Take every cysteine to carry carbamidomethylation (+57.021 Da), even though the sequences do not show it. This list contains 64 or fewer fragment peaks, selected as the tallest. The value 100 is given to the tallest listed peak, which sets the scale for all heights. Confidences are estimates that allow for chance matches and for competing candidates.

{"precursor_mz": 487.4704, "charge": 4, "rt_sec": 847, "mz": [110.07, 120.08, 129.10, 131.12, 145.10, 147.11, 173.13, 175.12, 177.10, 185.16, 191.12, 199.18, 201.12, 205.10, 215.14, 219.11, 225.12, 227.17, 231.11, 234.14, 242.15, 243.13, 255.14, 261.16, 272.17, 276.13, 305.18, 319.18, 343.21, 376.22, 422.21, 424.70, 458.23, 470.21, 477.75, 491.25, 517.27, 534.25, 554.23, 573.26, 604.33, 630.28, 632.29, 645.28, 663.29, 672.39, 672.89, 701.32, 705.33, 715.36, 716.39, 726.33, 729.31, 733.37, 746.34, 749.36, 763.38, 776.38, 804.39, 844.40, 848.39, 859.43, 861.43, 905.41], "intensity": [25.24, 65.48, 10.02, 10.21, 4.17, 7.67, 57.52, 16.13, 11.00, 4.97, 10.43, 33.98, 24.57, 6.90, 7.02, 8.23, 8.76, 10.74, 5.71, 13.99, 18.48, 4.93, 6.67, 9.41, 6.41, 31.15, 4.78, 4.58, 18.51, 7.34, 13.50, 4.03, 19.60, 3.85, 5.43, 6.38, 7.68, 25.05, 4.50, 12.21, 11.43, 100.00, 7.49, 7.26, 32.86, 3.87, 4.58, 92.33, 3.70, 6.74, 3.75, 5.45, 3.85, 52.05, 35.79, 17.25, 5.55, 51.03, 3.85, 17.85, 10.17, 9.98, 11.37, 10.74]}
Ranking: {"HDVMAHVHTFAHCCPK": "45%", "none of these": "55%"}
Peak annotations: imm F (120.08), imm H (110.07), y15++ (905.41), y1-H2O (129.10), y1 (147.11), b5 (554.23)

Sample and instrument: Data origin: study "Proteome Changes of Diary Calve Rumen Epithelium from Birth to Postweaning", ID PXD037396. Origin (species): Bos taurus. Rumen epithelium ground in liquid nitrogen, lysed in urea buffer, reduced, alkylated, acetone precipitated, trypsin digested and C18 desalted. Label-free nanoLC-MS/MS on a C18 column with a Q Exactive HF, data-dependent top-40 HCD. Recorded for this sample: strain: Holstein; material: rumen epithelium. Enzyme: trypsin. Instrument: Q Exactive HF; fragmentation: HCD.